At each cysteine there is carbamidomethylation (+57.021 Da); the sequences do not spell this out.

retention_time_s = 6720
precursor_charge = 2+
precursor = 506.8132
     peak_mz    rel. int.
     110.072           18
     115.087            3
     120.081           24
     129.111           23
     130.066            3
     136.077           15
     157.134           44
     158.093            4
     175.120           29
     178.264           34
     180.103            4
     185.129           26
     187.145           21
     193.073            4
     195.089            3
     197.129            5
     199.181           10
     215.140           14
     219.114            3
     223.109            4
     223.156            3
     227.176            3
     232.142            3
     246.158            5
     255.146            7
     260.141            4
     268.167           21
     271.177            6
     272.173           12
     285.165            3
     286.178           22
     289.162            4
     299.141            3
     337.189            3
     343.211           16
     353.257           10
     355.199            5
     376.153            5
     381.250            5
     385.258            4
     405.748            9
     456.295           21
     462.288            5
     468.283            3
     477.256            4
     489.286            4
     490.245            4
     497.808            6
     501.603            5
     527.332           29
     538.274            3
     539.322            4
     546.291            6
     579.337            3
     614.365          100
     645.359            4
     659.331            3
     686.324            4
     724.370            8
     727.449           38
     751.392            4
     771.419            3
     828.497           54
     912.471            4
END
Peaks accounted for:
  157.134 a2
  158.093 y1-NH3
  175.120 y1
  185.129 b2
  187.145 int LT-CO
  197.129 int LT-H2O
  215.140 int LT
  255.146 y2-NH3
  268.167 b3-H2O
  272.173 y2
  286.178 b3
  343.211 y3
  381.250 b4-H2O
  405.748 y8-H2O^2
  456.295 y4
  462.288 y9-H2O^2
  468.283 b5-H2O
  497.808 precursor-H2O^2
  527.332 y5
  539.322 b6-H2O
  614.365 y6
  727.449 y7
  828.497 y8
Assignment: ALTLSALAPR
Probability: 99%
PTMs: none
Chemical formula: C45H81N13O13
Error: +4.1 ppm
Share of listed intensity explained: 65%
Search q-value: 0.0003
Taxon: Rhizobium etli
Precursor neutral mass: 1011.612 Da
Stretches of unproven order: A1-L2

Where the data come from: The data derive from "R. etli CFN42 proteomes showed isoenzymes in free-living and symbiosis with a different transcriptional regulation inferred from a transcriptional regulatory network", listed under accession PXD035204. Sample species: Rhizobium etli CFN 42. Recorded for this sample: strain: CFN42; material: bacteroids from root nodules; setting: symbiosis with Phaseolus vulgaris; time: 18 days post-inoculation. Proteins were proteolysed with trypsin. Precursors were fragmented using HCD; instrument: LTQ.